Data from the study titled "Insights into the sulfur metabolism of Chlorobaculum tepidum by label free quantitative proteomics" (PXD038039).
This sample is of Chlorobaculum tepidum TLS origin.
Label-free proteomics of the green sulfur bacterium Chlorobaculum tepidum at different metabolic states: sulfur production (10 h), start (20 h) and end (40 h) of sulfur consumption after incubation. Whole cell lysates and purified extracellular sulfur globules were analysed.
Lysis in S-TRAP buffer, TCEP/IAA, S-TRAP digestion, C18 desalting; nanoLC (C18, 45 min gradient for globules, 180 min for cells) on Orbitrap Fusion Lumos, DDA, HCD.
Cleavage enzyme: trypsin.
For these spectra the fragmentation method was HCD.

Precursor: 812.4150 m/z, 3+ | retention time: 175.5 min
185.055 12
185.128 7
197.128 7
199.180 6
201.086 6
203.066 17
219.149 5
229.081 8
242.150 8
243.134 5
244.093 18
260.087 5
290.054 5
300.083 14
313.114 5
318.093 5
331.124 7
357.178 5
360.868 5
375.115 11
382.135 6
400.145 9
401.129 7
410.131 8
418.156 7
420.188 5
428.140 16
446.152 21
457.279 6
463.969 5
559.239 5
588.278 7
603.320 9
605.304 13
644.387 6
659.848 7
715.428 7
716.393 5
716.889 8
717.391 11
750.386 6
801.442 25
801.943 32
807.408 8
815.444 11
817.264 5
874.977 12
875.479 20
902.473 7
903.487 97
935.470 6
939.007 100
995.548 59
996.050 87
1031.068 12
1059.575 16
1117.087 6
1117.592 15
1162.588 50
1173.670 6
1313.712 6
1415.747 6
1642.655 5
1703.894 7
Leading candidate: DSDGALAGFGLLRPYSPIPAFDR
Confidence: confident
Calculated mass: 2434.2281 Da | Error: -2.0 ppm | Share of listed intensity explained: 80% | Bonds covered: 14 of 22 | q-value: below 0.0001 | Source protein: Acetyltransferase GNAT family (CT1268, Q8KCY9) | Residues whose order the peaks leave open: D1-S2, G10-L11, P14-Y15, P17-I18, P19-R23
Explained peaks: 939.007 = y17^2, 903.487 = y16^2, 996.050 = y18^2 isotope, 995.548 = y18^2, 1162.588 = y10, 801.943 = y14^2 isotope, 801.442 = y14^2, 446.152 = b5, 875.479 = y15^2 isotope, 244.093 = int DGA, 203.066 = b2, 428.140 = b5-H2O, 1059.575 = y20^2, 1117.592 = y21^2 isotope, 300.083 = b3-H2O, 605.304 = y5, 874.977 = y15^2, 185.055 = b2-H2O, 1031.068 = y19^2, 375.115 = b4, 815.444 = y7, 242.150 = int GAL, 902.473 = y8, 418.156 = a5, 331.124 = int SDGA, 185.128 = int AL, 659.848 = y11^2, 588.278 = y5-NH3, 1117.087 = y21^2, 318.093 = b3, 260.087 = int SDG, 420.188 = y3-NH3, 357.178 = int DGAL, 559.239 = b6, 716.393 = y12^2